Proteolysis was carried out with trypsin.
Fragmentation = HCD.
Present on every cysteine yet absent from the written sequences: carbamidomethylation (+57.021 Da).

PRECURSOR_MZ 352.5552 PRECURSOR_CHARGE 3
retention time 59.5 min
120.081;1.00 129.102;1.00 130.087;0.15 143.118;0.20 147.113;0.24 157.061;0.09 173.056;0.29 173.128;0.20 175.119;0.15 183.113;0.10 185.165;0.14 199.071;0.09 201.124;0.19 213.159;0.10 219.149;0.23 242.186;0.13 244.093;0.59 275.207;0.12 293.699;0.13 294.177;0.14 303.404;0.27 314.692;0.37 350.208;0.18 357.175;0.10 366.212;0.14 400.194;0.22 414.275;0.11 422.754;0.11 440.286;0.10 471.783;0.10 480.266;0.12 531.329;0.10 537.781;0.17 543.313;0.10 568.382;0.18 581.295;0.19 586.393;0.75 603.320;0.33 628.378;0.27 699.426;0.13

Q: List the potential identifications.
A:
#1 IDGALPTIKK (prob. 99%)

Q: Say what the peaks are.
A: y1-18 at 129.102, y1-17 at 130.087, y1 at 147.113, a2 at 201.124, internal-DGA at 244.093, y2 at 275.207, y5^2+ at 293.699, b4 at 357.175, y8^2+ at 414.275, internal-PTIK at 440.286, y9^2+ at 471.783, y5-18 at 568.382, y5 at 586.393

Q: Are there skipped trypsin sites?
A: 1 missed, following K9.

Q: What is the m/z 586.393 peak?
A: m/z 586.393 is due to y5, that is, the last 5 residues (PTIKK), charge 1+.

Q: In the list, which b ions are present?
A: b4.